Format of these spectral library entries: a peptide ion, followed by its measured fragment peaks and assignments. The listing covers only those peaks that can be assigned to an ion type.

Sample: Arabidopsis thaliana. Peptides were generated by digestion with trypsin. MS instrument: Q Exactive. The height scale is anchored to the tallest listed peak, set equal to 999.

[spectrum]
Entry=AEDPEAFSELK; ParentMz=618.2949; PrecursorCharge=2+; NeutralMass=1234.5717
mass=316.115; relInt=159; ann=b(3)
mass=460.741; relInt=511; ann=y(8)++
mass=476.277; relInt=149; ann=y(4)
mass=518.261; relInt=42; ann=y(9)++
mass=623.347; relInt=202; ann=y(5)
mass=661.287; relInt=62; ann=internal PEAFSE
mass=694.381; relInt=366; ann=y(6)
mass=805.402; relInt=58; ann=y(7)-H2O
mass=823.418; relInt=322; ann=y(7)
mass=920.474; relInt=999; ann=y(8)
mass=1035.501; relInt=487; ann=y(9)
Match confidence: 0.99

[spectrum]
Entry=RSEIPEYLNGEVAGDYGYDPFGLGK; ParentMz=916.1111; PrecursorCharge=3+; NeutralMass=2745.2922
mass=486.270; relInt=203; ann=b(4)
mass=580.295; relInt=122; ann=b(10)++
mass=618.365; relInt=335; ann=y(6)
mass=636.310; relInt=46; ann=b(11)-NH3++
mass=694.340; relInt=36; ann=b(12)++
mass=712.367; relInt=216; ann=b(6)
mass=733.395; relInt=54; ann=y(7)
mass=875.434; relInt=262; ann=b(7)
mass=896.453; relInt=61; ann=y(8)
mass=953.478; relInt=181; ann=y(9)
mass=960.521; relInt=74; ann=a(8)
mass=988.507; relInt=188; ann=b(8)
mass=1116.541; relInt=194; ann=y(10)
mass=1159.563; relInt=83; ann=b(10)
mass=1231.593; relInt=184; ann=y(11)
mass=1271.606; relInt=220; ann=b(11)-NH3
mass=1288.606; relInt=999; ann=b(11)
mass=1359.643; relInt=359; ann=y(13)
mass=1387.704; relInt=127; ann=b(12)
mass=1458.735; relInt=143; ann=b(13)
Match confidence: 0.99